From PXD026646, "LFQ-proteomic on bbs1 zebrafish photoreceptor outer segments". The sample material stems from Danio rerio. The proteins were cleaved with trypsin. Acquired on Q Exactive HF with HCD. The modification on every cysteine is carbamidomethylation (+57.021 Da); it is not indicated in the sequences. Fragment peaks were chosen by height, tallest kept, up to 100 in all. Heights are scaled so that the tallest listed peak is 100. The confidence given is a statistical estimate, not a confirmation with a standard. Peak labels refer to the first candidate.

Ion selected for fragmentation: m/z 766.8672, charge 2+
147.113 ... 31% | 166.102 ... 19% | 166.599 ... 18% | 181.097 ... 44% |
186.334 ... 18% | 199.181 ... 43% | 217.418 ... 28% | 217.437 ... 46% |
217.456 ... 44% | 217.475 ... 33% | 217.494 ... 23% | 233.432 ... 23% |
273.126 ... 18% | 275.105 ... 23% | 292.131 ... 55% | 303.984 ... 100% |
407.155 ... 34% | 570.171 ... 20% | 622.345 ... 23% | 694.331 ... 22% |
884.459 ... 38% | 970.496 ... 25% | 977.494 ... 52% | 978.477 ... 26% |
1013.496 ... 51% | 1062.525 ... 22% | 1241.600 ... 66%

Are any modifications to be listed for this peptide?
No.

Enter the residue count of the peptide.
Residue count: 12.

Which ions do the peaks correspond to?
147.113  y1
622.345  y5
884.459  y7
1013.496  y8
1241.600  y10
292.131  b2
407.155  b3
275.105  b2-NH3

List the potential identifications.
- YQDIEFDLQSFK (confidence 0.99)

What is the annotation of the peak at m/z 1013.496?
The peak at m/z 1013.496 comes from y8, that is, the last 8 residues (EFDLQSFK), charge 1+.

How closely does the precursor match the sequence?
Taking 766.8670 as the calculated m/z, the error equals +0.2 ppm.

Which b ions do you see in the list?
b2 and b3.

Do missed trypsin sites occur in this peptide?
No.